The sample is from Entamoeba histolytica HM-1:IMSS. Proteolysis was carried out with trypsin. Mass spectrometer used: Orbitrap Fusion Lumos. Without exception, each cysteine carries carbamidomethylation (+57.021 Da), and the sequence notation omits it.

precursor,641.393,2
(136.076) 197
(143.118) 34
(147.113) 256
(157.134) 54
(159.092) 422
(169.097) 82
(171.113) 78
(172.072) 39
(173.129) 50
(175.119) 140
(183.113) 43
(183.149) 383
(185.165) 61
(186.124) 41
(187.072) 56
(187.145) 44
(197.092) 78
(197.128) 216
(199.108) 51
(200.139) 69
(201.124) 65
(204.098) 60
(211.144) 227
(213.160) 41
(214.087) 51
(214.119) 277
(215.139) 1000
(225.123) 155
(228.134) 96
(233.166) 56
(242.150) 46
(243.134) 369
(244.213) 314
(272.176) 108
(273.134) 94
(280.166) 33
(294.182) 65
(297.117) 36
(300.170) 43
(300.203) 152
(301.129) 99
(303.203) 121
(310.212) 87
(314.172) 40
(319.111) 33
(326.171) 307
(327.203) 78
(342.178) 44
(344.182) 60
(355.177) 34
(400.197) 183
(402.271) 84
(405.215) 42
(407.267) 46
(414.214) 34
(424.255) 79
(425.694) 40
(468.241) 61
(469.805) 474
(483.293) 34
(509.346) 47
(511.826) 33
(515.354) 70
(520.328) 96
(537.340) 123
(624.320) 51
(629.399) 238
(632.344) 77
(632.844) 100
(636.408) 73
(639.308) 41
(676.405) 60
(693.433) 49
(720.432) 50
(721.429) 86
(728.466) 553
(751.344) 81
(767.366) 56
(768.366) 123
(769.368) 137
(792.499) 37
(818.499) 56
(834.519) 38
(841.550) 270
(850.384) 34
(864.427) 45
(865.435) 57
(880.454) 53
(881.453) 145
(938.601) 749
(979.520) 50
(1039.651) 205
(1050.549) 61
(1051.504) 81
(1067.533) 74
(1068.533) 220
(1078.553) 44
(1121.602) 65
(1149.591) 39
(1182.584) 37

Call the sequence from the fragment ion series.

The precursor at m/z 641.393 with charge 2+ has a neutral mass of 1280.771 Da.

Start at 19.018 (water plus a proton) and follow the y series from the C-terminus:
y1 147.113: +128.095 = K
y ion 303.203: +156.090 = possibly R, or G + V
y ion 402.271: +99.068 = V
y ion 515.354: +113.083 = L/I
y ion 629.399: +114.045 = N
y ion 728.466: +99.067 = V
y ion 841.550: +113.084 = L/I
y ion 938.601: +97.051 = P
y ion 1039.651: +101.050 = T
Going from the last y ion to the whole peptide (MH+): 242.13 = possibly E + L/I, or K + N

We read the b series from the N-terminus, starting from a proton (1.007):
b2 243.134: +242.127 = possibly E + L/I, or K + N
b3 344.182: +101.048 = T

Together the steps give <242.127>TPLVNLV<156.090>K, with each open stretch written as its mass. L stands for leucine or isoleucine, which have the same mass.

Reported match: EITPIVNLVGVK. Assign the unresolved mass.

EI accounts for the 242.127 gap (calc. 242.127).
GV accounts for the 156.090 gap (calc. 156.090).
Total: 1280.770 Da calculated, 1280.771 Da from the precursor.

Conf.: 99%
Fragment matches:
- y1, 147.113
- int(TP-28), 171.113
- int(PI-28), 183.149
- int(IV-28), 185.165
- int(VN-28), 186.124
- int(TP), 199.108
- int(NL-28), 200.139
- int(PI), 211.144
- int(IV), 213.160
- int(VN), 214.119
- a2, 215.139
- b2-18, 225.123
- int(NL), 228.134
- b2, 243.134
- y3, 303.203
- int(PIV), 310.212
- b3-18, 326.171
- int(IVN), 327.203
- b3, 344.182
- y4, 402.271
- int(PIVN), 424.255
- y9^2+, 469.805
- y5, 515.354
- y10^2+, 520.328
- int(PIVNL), 537.340
- y6, 629.399
- int(PIVNLV), 636.408
- y7, 728.466
- y8, 841.550
- y9, 938.601
- y10, 1039.651